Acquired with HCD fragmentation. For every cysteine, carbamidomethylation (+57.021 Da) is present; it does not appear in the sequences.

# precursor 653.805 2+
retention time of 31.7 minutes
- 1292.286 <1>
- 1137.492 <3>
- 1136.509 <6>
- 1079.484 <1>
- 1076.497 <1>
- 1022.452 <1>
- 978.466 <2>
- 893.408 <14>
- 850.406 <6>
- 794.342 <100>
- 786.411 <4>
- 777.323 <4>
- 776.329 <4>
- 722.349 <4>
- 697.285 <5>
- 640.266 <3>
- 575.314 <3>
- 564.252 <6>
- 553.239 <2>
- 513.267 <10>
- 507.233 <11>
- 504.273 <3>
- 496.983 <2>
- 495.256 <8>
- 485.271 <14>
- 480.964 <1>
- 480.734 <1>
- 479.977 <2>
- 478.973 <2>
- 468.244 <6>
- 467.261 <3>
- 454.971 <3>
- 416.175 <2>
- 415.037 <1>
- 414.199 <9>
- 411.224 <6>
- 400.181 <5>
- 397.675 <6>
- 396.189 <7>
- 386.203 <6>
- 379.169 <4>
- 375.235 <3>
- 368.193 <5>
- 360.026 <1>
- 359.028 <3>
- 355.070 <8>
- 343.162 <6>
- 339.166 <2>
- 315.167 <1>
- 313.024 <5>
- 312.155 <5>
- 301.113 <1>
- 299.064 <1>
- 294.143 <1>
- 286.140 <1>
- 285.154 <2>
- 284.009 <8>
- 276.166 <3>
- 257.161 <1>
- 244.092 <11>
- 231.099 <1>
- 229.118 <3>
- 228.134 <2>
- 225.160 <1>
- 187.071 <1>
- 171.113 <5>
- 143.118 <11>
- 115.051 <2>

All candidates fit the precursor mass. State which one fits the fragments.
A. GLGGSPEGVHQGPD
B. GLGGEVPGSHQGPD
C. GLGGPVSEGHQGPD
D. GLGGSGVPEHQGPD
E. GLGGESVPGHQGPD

B, namely GLGGEVPGSHQGPD.

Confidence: confident
Peak annotations: 115.05 internal GG, 143.12 a2, 171.11 b2, 187.07 internal GE, 228.13 b3, 229.12 internal EV, 231.10 y2, 244.09 internal GGE, 257.16 a4, 285.15 b4, 286.14 internal GEV, 343.16 internal GGEV, 379.17 internal PGSH, 386.20 a5, 396.19 b5-18, 397.68 y8^2, 414.20 b5, 416.18 y4, 485.27 a6, 495.26 b6-18, 507.23 internal PGSHQ, 513.27 b6, 553.24 y5, 564.25 internal PGSHQG, 640.27 y6, 697.29 y7, 776.33 y8-18, 777.32 y8-17, 794.34 y8, 893.41 y9, 1022.45 y10, 1076.50 b12, 1079.48 y11, 1136.51 y12